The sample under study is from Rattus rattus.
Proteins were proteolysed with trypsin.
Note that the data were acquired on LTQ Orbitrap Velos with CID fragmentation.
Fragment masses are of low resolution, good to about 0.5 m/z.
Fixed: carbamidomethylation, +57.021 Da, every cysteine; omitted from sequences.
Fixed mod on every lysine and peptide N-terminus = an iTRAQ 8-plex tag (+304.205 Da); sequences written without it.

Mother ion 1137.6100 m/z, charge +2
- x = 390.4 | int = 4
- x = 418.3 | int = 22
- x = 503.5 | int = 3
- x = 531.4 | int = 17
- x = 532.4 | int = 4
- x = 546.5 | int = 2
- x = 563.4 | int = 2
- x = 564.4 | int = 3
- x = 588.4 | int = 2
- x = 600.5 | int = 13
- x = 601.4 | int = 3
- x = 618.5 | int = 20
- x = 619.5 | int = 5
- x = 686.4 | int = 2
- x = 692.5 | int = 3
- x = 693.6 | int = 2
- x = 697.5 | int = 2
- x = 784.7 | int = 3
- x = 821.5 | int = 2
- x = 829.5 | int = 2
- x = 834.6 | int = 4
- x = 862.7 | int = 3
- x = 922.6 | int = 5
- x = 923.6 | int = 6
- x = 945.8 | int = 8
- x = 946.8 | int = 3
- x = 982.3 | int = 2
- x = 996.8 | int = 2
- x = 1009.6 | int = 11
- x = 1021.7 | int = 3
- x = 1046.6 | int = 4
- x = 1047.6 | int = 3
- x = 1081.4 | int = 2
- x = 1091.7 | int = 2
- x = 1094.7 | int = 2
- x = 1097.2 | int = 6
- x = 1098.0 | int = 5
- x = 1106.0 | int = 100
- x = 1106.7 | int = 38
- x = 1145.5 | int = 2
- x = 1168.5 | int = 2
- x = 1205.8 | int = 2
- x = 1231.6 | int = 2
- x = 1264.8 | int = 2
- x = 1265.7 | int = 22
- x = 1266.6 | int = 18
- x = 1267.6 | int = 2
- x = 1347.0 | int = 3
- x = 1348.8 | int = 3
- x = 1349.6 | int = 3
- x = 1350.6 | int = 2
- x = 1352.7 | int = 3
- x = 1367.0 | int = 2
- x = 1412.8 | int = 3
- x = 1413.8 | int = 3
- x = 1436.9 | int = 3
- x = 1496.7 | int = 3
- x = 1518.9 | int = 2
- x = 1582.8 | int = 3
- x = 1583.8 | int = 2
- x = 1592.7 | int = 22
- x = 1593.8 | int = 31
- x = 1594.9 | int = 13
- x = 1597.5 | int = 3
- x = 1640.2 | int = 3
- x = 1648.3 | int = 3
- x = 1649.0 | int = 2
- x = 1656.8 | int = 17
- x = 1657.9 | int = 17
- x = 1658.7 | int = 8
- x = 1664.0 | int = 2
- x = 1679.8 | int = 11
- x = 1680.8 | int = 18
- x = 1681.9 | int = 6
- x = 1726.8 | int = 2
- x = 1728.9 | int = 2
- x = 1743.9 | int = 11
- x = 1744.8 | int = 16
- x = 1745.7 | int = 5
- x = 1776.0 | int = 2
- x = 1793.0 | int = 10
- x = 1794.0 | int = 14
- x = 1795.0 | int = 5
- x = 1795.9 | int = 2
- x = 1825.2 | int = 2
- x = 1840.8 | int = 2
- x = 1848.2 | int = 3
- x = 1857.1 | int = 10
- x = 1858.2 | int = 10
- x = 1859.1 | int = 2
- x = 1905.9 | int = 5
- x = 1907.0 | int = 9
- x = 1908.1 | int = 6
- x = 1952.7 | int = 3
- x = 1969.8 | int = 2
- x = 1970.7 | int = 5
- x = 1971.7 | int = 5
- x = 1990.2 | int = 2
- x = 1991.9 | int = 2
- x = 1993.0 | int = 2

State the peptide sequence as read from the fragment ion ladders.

The precursor at m/z 1137.6100, charge 2+, has a neutral mass of 2273.205 Da.

y ladder, read from the C-terminal end, beginning with water plus a proton (19.018):
y ion 563.4: +544.4 = a stretch that the mass alone does not identify
y ion 692.5: +129.1 = E
y ion 821.5: +129.0 = E
y ion 922.6: +101.1 = T
y ion 1021.7: +99.1 = V
y ion 1265.7: +244.0 = a gap, perhaps D + E, or F + P, or L/I + M, or M(+15.99) + P
y ion 1412.8: +147.1 = possibly F, or M(+15.99)
y ion 1656.8: +244.0 = a gap, perhaps D + E, or F + P, or L/I + M, or M(+15.99) + P
y ion 1743.9: +87.1 = S
y ion 1857.1: +113.2 = L/I
From the last y ion up to MH+: 417.1 = L/I with the terminal +304.21

b fragments, read from the N-terminus, starting with one proton (1.007):
b1 418.3: +417.3 = L/I with the terminal +304.21
b2 531.4: +113.1 = L/I
b3 618.5: +87.1 = S
b5 862.7: +244.2 = a gap, perhaps D + E, or F + P, or L/I + M, or M(+15.99) + P
b6 1009.6: +146.9 = possibly F, or M(+15.99)
b7 1106.7: +97.1 = P
b9 1352.7: +246.0 = a gap, perhaps D + M, or F + V, or M(+15.99) + V
b11 1582.8: +230.1 = a gap, perhaps D + D, or E + T, or M + V

b 1106.7 plus y 1021.7 differs from the neutral mass plus two protons by 146.8 = F

Reading, N- to C-terminus: LLS<gap 244.2><gap 146.9>PFVTEE<gap 544.4> (unresolved stretches are given as masses). L stands for leucine or isoleucine, which have the same mass.

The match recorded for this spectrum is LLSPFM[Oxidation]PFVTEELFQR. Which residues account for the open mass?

244.2 Da is PF, whose residues add up to 244.121.
146.9 Da is M[Oxidation], whose residues add up to 147.035.
544.4 Da is LFQR, whose residues add up to 544.312.
Whole peptide: calculated 2273.207 Da, measured 2273.205.

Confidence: high, 99%
Peak annotations: 1106.7 b(7); 1265.7 y(10); 418.3 b(1); 618.5 b(3); 1266.6 y(10) isotope; 1657.9 y(13) isotope; 1656.8 y(13); 531.4 b(2); 600.5 b(3)-H2O; 1743.9 y(14); 1009.6 b(6); 1858.2 y(15) isotope; 1857.1 y(15); 922.6 y(7); 619.5 b(3) isotope; 390.4 a(1); 532.4 b(2) isotope; 834.6 a(5); 1413.8 y(11) isotope; 1436.9 b(10)-NH3; 692.5 y(5); 1412.8 y(11); 862.7 b(5); 1352.7 b(9); 1021.7 y(8); 503.5 a(2); 1582.8 b(11); 1583.8 b(11) isotope; 1726.8 y(14)-NH3; 821.5 y(6); 697.5 b(4)-H2O; 563.4 y(4)